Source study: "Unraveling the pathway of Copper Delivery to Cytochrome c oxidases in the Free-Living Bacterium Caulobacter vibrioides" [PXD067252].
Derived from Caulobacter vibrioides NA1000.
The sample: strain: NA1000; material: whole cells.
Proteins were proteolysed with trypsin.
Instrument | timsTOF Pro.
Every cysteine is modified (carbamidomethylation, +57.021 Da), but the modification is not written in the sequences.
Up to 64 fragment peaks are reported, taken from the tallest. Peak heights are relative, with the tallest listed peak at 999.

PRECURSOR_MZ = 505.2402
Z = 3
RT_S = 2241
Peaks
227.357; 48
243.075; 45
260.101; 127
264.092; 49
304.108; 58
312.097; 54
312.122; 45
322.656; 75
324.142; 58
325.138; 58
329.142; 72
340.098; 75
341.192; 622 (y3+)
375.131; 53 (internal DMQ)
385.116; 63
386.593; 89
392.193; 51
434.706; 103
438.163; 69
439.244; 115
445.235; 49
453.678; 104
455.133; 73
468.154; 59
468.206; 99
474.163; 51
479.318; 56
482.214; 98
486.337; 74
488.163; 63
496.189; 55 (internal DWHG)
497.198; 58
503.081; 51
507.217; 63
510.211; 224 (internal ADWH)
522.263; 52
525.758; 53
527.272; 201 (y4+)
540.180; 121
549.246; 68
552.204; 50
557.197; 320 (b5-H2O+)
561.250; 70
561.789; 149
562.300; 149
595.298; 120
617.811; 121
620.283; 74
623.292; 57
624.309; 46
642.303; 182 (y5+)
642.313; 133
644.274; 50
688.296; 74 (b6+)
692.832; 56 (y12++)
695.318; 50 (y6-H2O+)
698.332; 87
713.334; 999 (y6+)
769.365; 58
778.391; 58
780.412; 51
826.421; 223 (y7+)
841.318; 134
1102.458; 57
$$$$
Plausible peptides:
#1 EDMQALIADWHGK, 99%
Modifications: none; Formula: C66H100N18O21S; Theoretical neutral mass: 1512.7031 Da; Precursor mass error: -2.9 ppm; Matched intensity: 44%; Bonds covered: 6 of 12; Species: Caulobacter vibrioides; Precursor neutral mass: 1512.699 Da; Order taken from the database: D2-L6, H11-K13